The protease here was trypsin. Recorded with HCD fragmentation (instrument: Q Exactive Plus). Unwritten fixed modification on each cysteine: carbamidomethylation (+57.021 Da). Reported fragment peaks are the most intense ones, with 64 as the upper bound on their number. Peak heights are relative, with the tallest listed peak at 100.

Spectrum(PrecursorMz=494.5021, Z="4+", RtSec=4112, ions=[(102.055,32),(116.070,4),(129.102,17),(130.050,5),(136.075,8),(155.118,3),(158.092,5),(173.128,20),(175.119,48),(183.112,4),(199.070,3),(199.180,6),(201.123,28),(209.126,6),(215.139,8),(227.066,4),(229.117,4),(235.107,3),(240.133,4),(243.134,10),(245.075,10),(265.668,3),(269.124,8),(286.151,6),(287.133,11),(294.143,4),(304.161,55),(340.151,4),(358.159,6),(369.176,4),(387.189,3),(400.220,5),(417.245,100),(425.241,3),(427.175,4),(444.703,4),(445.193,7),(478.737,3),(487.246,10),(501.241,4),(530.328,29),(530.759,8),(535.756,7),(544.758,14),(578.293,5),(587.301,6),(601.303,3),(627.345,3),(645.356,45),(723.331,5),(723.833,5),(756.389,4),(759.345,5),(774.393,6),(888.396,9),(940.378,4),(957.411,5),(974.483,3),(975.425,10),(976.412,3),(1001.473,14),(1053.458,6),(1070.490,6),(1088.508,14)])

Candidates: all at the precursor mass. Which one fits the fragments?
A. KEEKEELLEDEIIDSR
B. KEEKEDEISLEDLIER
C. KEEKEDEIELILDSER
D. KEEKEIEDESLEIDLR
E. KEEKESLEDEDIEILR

Which one? B, KEEKEDEISLEDLIER. Matched b and y ions per candidate: 2 for A, 18 for B, 8 for C, 5 for D and 8 for E.

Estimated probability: 99%
Interpreted peaks:
y3: 417.245
y2: 304.161
y1: 175.119
y5: 645.356
imm(E): 102.055
y4: 530.328
int. IS: 201.123
int. IS-CO: 173.128
b9: 1088.508
b9 2+: 544.758
b8: 1001.473
y2-NH3: 287.133
int. ED: 245.075
int. EI: 243.134
b7: 888.396
int. EI-CO: 215.139
b9-H2O 2+: 535.756
int. DEIS: 445.193
b9-H2O: 1070.490
y6: 774.393
y3 2+: 209.126
y2-H2O: 286.151
int. DEI: 358.159
y1-NH3: 158.092
b6: 759.345
y3-NH3: 400.220
b12 2+ 13C: 723.833
b12 2+: 723.331
int. ED-H2O: 227.066
int. DL: 229.117
b2-H2O: 240.133
b3-H2O: 369.176
int. IS-H2O: 183.112
int. DEI-H2O: 340.151
y6-H2O: 756.389
b7 2+: 444.703
b8 2+: 501.241
b10 2+: 601.303
y4 2+: 265.668
y5-H2O: 627.345
b3: 387.189